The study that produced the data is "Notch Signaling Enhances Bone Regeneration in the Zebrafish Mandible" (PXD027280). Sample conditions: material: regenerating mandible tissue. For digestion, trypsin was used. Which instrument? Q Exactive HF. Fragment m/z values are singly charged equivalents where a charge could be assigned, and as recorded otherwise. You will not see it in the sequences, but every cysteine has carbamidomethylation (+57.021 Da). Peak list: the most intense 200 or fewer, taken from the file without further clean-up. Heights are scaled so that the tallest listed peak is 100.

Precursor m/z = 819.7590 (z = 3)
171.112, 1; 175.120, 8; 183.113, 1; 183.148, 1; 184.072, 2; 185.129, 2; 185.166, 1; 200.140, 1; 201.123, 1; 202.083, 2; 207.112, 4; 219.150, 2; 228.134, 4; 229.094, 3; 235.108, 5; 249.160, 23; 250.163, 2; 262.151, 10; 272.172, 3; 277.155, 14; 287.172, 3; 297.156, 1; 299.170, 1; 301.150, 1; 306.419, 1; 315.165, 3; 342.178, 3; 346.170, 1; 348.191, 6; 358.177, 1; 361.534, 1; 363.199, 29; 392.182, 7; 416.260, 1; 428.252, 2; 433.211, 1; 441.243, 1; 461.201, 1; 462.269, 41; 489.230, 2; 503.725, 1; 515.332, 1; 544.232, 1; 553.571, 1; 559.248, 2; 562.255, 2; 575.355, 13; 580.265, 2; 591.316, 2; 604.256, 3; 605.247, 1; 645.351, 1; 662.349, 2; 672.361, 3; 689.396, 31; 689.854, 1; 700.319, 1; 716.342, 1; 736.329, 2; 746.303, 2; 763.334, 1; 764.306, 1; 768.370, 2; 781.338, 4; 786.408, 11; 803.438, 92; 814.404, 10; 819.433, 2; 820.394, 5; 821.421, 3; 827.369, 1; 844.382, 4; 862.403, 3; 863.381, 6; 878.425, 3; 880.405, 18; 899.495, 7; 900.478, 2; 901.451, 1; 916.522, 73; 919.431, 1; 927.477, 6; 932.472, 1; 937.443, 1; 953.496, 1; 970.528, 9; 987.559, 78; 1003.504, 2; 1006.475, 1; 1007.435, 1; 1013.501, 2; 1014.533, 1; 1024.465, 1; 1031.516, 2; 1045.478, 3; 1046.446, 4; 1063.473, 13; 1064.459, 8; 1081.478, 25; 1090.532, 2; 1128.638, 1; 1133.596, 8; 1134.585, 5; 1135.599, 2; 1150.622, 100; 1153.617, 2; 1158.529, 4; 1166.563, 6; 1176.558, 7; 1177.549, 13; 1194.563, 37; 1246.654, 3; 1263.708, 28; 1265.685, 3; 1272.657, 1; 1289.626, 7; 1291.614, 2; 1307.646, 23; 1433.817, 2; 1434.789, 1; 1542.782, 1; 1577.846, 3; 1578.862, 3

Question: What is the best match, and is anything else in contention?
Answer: YLDSTSNVGSGIIYAINNIVTSR (confident, 99%)

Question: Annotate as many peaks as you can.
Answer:
y10: 1150.622
y7: 803.438
y9: 987.559
y8: 916.522
y4: 462.269
b12: 1194.563
y6: 689.396
y3: 363.199
y11: 1263.708
b11: 1081.478
b13: 1307.646
a2: 249.160
b8: 880.405
b2: 277.155
y5: 575.355
b11-H2O: 1063.473
b12-NH3: 1177.549
y7-NH3: 786.408
y2: 262.151
y9-NH3: 970.528
b11-NH3: 1064.459
y1: 175.120
y10-NH3: 1133.596
b12-H2O: 1176.558
b3: 392.182
y8-NH3: 899.495
b8-NH3: 863.381
int(IYA): 348.191
a12: 1166.563
int(YA): 235.108
int(IN): 228.134
int(YA-CO): 207.112
b7: 781.338
b8-H2O: 862.403
int(GSGI): 315.165
int(NN): 229.094
int(INN): 342.178
a2 M+1: 250.163
y13: 1433.817
b5: 580.265
int(NIVT): 428.252
b5-H2O: 562.255
int(SN-H2O): 184.072
int(AI): 185.129
int(SN): 202.083
int(VT): 201.123
b10: 1024.465
b7-NH3: 764.306
b7-H2O: 763.334
int(SNV): 301.150
b10-NH3: 1007.435
int(AIN): 299.170
b4-H2O: 461.201
int(IN-CO): 200.140
y3-NH3: 346.170
int(NNIV): 441.243
int(VT-H2O): 183.113
int(GI): 171.112

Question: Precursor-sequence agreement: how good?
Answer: The calculated value is m/z 819.7588, and the resulting error is +0.2 ppm.

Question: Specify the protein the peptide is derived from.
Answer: Collagen alpha-2(VI) chain (col6a2, A0A8M9PVL2), residues 980 to 1002.

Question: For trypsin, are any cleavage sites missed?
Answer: The peptide contains none.

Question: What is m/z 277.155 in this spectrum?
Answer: At m/z 277.155: b2, corresponding to the first 2 residues (YL), charge 1+.